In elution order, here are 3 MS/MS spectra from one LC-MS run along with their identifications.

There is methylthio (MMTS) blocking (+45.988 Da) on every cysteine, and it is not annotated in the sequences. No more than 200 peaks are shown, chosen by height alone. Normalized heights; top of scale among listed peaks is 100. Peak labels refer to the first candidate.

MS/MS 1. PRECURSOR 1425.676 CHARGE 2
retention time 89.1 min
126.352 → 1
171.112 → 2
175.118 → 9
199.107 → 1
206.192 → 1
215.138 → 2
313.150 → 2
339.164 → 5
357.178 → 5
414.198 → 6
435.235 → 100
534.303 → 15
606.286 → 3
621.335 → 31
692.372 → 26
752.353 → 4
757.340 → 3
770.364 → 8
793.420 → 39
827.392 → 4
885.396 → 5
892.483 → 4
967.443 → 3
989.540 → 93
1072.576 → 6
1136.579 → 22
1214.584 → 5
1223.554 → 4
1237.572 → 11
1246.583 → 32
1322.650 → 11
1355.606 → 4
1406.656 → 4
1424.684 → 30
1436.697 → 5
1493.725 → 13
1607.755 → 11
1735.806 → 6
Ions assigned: PT-CO internal (171.112), y1 (175.118), PT internal (199.107), a2 (215.138), NPT internal (313.150), b3-H2O (339.164), b3 (357.178), PTSQ internal (414.198), y3 (435.235), y4 (534.303), y5 (621.335), y6 (692.372), b7-H2O (752.353), b7 (770.364), y7 (793.420), b8 (827.392), y8 (892.483), b10-H2O (967.443), y9 (989.540), y10-CH4SO (1072.576), y10 (1136.579), y23-CH4SO^2 (1214.584), b12-H2O (1223.554), y23-H2O^2 (1237.572), y23^2 (1246.583), y11 (1322.650), b13 (1355.606), y12 (1436.697), y13 (1493.725), y14 (1607.755), y15 (1735.806)
Top hit: ELNPTSQGGTQQNGNWM(+15.99)PVTASVPYR with an M+2 precursor
Chance of being right: 0.99

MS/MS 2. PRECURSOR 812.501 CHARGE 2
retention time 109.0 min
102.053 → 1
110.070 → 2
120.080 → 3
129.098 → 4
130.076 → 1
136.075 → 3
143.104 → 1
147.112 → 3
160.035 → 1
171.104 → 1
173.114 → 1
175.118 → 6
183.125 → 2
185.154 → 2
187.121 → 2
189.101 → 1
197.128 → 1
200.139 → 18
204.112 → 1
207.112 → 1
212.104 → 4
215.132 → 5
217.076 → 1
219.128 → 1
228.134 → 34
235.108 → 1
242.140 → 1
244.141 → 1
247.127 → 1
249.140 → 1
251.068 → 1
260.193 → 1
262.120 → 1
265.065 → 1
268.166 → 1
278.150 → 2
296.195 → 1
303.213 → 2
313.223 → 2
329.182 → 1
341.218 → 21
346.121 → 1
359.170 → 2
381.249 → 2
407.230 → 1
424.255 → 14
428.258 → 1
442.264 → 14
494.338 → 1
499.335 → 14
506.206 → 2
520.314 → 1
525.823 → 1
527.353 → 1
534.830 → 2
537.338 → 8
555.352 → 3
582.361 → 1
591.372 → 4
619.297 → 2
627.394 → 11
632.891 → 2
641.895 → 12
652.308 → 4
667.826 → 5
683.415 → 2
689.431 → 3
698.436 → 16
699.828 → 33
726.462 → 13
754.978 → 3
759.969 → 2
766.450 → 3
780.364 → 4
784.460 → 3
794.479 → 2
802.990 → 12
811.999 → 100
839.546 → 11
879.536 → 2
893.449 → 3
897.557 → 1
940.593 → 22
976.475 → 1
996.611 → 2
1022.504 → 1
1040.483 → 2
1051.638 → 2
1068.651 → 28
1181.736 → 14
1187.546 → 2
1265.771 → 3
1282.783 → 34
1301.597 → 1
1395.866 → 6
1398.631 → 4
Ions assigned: y1 (175.118), PV internal (197.128), a2 (200.139), b2 (228.134), y2 (303.213), a3 (313.223), b3 (341.218), b4-H2O (424.255), b4 (442.264), y4 (499.335), y9-H2O^2 (525.823), a5 (527.353), y9^2 (534.830), b5-H2O (537.338), b5 (555.352), y10-H2O^2 (582.361), y10^2 (591.372), y5 (627.394), y11-H2O^2 (632.891), y11^2 (641.895), b6 (683.415), y12-H2O^2 (689.431), y12^2 (698.436), y6 (726.462), y13^2 (754.978), b7-H2O (766.450), b7 (784.460), precursor-H2O^2 (802.990), precursor^2 (811.999), y7 (839.546), b8-H2O (879.536), y8 (940.593), b9 (996.611), y9 (1068.651), y10 (1181.736), y11 (1282.783), y12 (1395.866)
Top hit: NLITLQTLVQPVKR with an M+1 precursor
Chance of being right: 0.99

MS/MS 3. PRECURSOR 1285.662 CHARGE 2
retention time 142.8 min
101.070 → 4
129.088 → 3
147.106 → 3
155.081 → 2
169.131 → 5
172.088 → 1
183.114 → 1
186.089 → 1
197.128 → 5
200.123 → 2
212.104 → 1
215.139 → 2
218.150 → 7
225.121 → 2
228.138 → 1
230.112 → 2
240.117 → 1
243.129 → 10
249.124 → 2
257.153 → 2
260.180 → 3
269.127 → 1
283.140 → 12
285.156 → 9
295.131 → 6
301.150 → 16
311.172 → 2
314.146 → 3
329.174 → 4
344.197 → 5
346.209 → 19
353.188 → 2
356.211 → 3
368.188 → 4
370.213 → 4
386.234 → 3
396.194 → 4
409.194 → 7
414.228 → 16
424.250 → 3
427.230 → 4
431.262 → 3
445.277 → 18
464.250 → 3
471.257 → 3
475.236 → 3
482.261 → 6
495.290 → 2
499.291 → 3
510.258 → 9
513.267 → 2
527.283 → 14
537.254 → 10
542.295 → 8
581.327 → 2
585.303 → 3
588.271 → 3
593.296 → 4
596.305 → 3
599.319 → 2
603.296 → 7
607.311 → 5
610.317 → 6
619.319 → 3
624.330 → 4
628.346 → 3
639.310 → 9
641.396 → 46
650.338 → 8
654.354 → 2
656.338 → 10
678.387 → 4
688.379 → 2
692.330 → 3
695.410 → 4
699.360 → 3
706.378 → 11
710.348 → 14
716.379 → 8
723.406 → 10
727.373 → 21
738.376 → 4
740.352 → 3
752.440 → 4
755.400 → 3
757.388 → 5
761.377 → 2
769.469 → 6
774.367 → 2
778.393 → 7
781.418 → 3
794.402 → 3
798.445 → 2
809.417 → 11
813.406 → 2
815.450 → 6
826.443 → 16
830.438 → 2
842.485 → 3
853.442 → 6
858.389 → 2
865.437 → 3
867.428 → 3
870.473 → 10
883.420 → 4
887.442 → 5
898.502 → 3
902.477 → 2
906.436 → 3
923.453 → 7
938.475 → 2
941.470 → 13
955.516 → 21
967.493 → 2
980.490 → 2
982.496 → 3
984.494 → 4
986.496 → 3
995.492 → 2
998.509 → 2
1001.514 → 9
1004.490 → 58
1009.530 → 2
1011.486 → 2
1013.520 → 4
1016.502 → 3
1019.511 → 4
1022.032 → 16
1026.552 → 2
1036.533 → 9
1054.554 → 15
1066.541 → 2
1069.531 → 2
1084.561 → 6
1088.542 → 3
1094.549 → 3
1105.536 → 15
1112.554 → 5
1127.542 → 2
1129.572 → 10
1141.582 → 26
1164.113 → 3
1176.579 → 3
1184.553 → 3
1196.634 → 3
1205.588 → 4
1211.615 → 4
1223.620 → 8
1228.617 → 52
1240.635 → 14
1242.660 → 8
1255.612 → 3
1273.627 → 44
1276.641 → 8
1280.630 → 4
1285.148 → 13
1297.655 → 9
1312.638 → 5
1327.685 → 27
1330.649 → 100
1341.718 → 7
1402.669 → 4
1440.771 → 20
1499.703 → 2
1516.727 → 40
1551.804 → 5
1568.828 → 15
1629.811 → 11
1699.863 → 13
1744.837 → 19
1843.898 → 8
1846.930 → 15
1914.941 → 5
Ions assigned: imm Q (101.070), a2 (215.139), y2 (218.150), b2-H2O (225.121), GNP internal (269.127), LGN internal (285.156), NPV internal (311.172), PVF internal (344.197), y3 (346.209), y4 (445.277), PVFM internal (475.236), PVVQA internal (495.290), a5 (499.291), b5-NH3 (510.258), b5 (527.283), PVFMQ internal (603.296), b6-NH3 (607.311), b6 (624.330), y6 (641.396), a7 (695.410), b7-NH3 (706.378), PVFMQL internal (716.379), b7 (723.406), b8-NH3 (853.442), b8 (870.473), y8 (898.502), y9 (955.516), b9-NH3 (984.494), b9 (1001.514), y19-NH3^2 (1013.520), y19^2 (1022.032), y10-H2O (1066.541), y10 (1084.561), b10-NH3 (1112.554), b10 (1129.572), y11 (1141.582), y22^2 (1164.113), y12 (1228.617), b11 (1242.660), y13 (1327.685), b12 (1341.718), y14 (1440.771), y15-NH3 (1551.804), y15 (1568.828), y16 (1699.863), y17 (1846.930)
Top hit: IELGNPVFMQLVSGEGEQPVVQAK with an M+1 precursor
Chance of being right: 0.90

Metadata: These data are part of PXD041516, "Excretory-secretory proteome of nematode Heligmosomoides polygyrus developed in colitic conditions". Sample: Heligmosomoides polygyrus bakeri. The study compares the excretory-secretory proteins of Heligmosomoides polygyrus bakeri fourth-stage larvae, males and females, that developed in mice with dextran sulphate sodium-induced colitis or in untreated control mice. Larvae were collected six days after infection, cultured by sex, and their secreted proteins identified by LC-MS/MS. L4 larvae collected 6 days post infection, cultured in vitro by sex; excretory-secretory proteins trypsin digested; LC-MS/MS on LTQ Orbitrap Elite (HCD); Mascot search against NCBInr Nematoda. Sample conditions: material: excretory-secretory products; time: L4 stage (6 days post infection). Protease for the digest: trypsin. Instrument: LTQ Orbitrap Elite.